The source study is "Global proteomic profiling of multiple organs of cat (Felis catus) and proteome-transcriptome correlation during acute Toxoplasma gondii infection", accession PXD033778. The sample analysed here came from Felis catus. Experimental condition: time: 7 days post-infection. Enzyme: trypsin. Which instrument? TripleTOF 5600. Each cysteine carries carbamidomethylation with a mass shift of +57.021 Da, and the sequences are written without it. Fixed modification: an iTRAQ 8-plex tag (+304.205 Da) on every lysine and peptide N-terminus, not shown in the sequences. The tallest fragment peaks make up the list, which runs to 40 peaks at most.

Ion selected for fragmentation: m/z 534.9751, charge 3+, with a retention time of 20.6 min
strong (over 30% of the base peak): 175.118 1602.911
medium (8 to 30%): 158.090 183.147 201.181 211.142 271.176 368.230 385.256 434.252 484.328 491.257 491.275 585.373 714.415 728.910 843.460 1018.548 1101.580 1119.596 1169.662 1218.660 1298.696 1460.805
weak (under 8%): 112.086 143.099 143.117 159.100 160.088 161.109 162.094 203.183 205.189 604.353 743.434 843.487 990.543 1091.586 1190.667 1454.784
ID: EGIREETVPLR
Probability: 0.99
Also possible: none
Modified residues: only the fixed ones | Formula: C62[13C]7H119N20[15N]O22 | Error: -0.6 ppm | Explained intensity: 81% | Bond coverage: 9 of 10 | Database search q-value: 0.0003 | Source protein: Proteasome subunit beta (PSMB1, A0ABI7YW52) | Organism: Felis catus | Neutral mass: 1601.903 Da | Order not fixed by the main ion series: P9-L10
Fragment matches: 1602.911 p | 175.118 y1 | 368.230 y3-NH3 | 385.256 y3 | 491.275 b2 | 585.373 y5 | 434.252 b1 | 1119.596 b7 | 1218.660 b8 | 1169.662 y10 | 183.147 int PL-CO | 843.460 y7 | 714.415 y6 | 1018.548 b6 | 1101.580 b7-H2O | 158.090 y1-NH3 | 484.328 y4 | 271.176 y2-NH3 | 211.142 int PL | 1298.696 b9-NH3 | 604.353 b3 | 1190.667 a8 | 112.086 imm(R-NH3) | 743.434 b4-NH3